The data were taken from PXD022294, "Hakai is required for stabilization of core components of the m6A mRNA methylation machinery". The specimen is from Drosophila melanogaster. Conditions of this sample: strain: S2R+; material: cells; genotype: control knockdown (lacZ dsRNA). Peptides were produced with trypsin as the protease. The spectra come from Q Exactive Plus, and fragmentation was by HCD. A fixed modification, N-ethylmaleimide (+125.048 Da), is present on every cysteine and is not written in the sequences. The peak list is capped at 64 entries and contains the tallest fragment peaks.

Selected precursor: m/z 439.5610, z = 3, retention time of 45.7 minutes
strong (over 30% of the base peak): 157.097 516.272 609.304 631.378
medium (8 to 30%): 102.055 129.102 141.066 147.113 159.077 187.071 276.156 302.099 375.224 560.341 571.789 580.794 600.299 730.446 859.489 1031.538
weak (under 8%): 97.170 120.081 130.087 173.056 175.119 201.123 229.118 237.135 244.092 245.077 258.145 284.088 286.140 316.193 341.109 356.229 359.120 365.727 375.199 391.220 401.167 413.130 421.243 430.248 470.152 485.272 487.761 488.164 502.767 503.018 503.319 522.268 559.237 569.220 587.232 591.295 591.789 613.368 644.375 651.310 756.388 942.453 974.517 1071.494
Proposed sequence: VGEGDEVAGKVEK, 0.99
PTMs: none; Calculated mass: 1315.6620 Da; Precursor mass error: -0.6 ppm; Bonds covered: 12 of 12; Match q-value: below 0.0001; Protein: A-kinase anchor protein 200 (Akap200, Q9VLL3); Residues: 19-31; Organism: Drosophila melanogaster
Fragment ions:
147.113: y_1 +K
276.156: y_2 +E
375.224: y_3 +V
503.319: y_4 +K
560.341: y_5 +G
631.378: y_6 +A
316.193: y_6²⁺
730.446: y_7 +V
365.727: y_7²⁺
859.489: y_8 +E
430.248: y_8²⁺
974.517: y_9 +D
487.761: y_9²⁺
1031.538: y_10 +G
516.272: y_10²⁺
580.794: y_11²⁺ +E
609.304: y_12²⁺ +G
157.097: b_2 +VG
286.140: b_3 +E
587.232: b_6 +GDE
942.453: b_10
130.087: y_1-NH3
613.368: y_6-H2O
421.243: y_8-H2O²⁺
571.789: y_11-H2O²⁺
600.299: y_12-H2O²⁺
569.220: b_6-H2O
129.102: a_2
258.145: a_3
559.237: a_6
159.077: int. GE-CO
173.056: int. GD
187.071: int. GE
201.123: int. EV-CO
229.118: int. EV
244.092: int. GEG
245.077: int. DE
284.088: int. EGD-H2O
302.099: int. EGD
356.229: int. VAGK
359.120: int. GEGD
401.167: int. GDEV
102.055: immonium E